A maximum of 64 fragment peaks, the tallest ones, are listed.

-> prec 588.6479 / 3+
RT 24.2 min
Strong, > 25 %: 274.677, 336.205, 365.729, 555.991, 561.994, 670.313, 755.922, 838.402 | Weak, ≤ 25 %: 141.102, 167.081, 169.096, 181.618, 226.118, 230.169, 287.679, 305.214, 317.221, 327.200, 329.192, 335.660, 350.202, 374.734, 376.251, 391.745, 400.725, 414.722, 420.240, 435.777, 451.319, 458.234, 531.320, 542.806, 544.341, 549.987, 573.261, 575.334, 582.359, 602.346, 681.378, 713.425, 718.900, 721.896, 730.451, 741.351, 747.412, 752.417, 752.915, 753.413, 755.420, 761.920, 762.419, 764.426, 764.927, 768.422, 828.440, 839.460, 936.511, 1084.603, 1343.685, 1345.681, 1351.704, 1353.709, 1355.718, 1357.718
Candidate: (+304.21)-SRLS(+79.97)PAGEMK(+304.21) (almost certain)
Modified residues: a TMTpro tag on the N-terminus, phosphorylation on S4 and a TMTpro tag on K10; Chemical formula: C60[13C]14H129N16[15N]4O24PS; Theoretical neutral mass: 1762.9298 Da; Bond coverage: 7 of 9; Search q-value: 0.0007; From protein: Bcl-2-like protein 13 (BCL2L13, Q9BXK5); Location: 441-450; Precursor neutral mass: 1762.922 Da; Residues whose order the peaks leave open: L3-S4, G7-E8
Assigned peaks: 226.118 int(PAG) | 274.677 b2(2+) | 305.214 tag ion | 365.729 b4-H3PO4(2+) | 414.722 b4(2+) | 451.319 y1 | 458.234 y9(3+) | 531.320 b2-NH3 | 542.806 b8-H3PO4(2+) | 555.991 parent-H3PO4(3+) | 582.359 y2 | 730.451 b4-H3PO4 | 768.422 y4 | 839.460 y5 | 936.511 y6 | 1084.603 b8-H3PO4

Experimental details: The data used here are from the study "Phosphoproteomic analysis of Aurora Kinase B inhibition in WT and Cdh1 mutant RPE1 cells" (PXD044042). Organism(s): Homo sapiens. Experimental condition: strain: RPE1; material: cells; tmt mix: wild type and Cdh1 mutant, barasertib and untreated. Digestion protease: trypsin. MS instrument: Orbitrap Eclipse | fragmentation: HCD.